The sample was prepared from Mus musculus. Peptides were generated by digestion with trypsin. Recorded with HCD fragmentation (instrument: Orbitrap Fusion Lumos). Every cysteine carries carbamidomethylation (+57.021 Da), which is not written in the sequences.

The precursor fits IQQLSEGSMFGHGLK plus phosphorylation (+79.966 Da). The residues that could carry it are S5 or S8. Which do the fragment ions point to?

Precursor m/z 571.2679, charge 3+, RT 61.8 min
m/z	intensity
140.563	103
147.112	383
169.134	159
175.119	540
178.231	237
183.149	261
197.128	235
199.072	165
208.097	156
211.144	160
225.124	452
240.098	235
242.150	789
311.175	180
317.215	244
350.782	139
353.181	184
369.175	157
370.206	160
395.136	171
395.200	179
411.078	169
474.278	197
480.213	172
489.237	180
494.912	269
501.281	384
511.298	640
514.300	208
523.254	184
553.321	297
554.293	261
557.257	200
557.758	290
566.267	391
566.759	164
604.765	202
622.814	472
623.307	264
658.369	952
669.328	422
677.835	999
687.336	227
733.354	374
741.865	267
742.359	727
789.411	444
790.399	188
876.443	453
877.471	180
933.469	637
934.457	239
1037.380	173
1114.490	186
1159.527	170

It is S5, and not S8, that fits y8 at 876.443 and y9 at 933.469. So it is S5: IQQLS(+79.97)EGSMFGHGLK.

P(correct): 99%
Fragment ions:
- y1, 147.11
- b2-NH3, 225.12
- b2, 242.15
- y3, 317.22
- b3-NH3, 353.18
- b3, 370.21
- y7²⁺, 395.20
- y5, 511.30
- y11-H3PO4²⁺, 566.27
- y12-H3PO4²⁺, 622.81
- y6, 658.37
- y7, 789.41
- y8, 876.44
- y9, 933.47